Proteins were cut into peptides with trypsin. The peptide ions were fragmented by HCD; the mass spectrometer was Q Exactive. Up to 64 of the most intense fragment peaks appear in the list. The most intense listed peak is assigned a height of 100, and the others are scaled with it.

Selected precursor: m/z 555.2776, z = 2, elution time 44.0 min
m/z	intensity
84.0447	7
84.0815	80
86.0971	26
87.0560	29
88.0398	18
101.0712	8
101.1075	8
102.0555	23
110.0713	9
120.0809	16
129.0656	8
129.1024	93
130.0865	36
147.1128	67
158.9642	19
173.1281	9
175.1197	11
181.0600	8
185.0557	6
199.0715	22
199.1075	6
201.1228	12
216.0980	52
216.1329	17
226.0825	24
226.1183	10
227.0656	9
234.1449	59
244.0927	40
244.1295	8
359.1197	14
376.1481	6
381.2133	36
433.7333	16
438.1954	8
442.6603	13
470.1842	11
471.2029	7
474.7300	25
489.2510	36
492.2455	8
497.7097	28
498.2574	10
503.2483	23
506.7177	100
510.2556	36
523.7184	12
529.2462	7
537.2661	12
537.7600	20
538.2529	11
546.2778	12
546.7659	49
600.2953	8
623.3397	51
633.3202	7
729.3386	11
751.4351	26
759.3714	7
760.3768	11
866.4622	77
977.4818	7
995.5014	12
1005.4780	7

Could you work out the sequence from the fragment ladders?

The precursor, m/z 555.2776 with charge state 2+, has neutral mass 1108.541 Da.

y ladder, read from the C-terminal end, beginning with water plus a proton (19.018):
y1 147.1128: +128.0950 = K
y2 234.1449: +87.0321 = S
y3 381.2133: +147.0684 = F
y4 510.2556: +129.0423 = E
y5 623.3397: +113.0841 = L/I
y6 751.4351: +128.0954 = K
y7 866.4622: +115.0271 = D
y8 995.5014: +129.0392 = E
What is left from the last y ion to MH+: 114.05 = N

b-ion ladder, read starting at the N-terminus, from a single proton (1.007):
b2 244.0927: +243.0854 = possibly D + Q, or E + N, or G + W (order not shown)
b3 359.1197: +115.0270 = D
b5 600.2953: +241.1756 = possibly K + L/I (order not shown)
b6 729.3386: +129.0433 = E
Difference between MH+ less water and the last b ion: 362.20 = a gap, not read here

Matched to NEDKLEFSK, 1108.540 Da calc. The ladders do not distinguish L from I.

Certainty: very strong
Matched peaks: 84.0447 -> immonium E-H2O; 84.0815 -> immonium K-NH3; 86.0971 -> immonium L/I; 87.0560 -> a1; 88.0398 -> immonium D; 101.1075 -> immonium K; 102.0555 -> immonium E; 120.0809 -> immonium F; 129.1024 -> y1-H2O; 130.0865 -> y1-NH3; 147.1128 -> y1; 216.0980 -> a2; 216.1329 -> y2-H2O; 226.0825 -> b2-H2O; 227.0656 -> b2-NH3; 234.1449 -> y2; 244.0927 -> b2; 244.1295 -> int DK; 359.1197 -> b3; 381.2133 -> y3; 433.7333 -> y7 2+; 470.1842 -> b4-NH3; 489.2510 -> y8-H2O 2+; 492.2455 -> y4-H2O; 498.2574 -> y8 2+; 510.2556 -> y4; 546.7659 -> parent-NH3 2+; 600.2953 -> b5; 623.3397 -> y5; 729.3386 -> b6; 751.4351 -> y6; 866.4622 -> y7; 995.5014 -> y8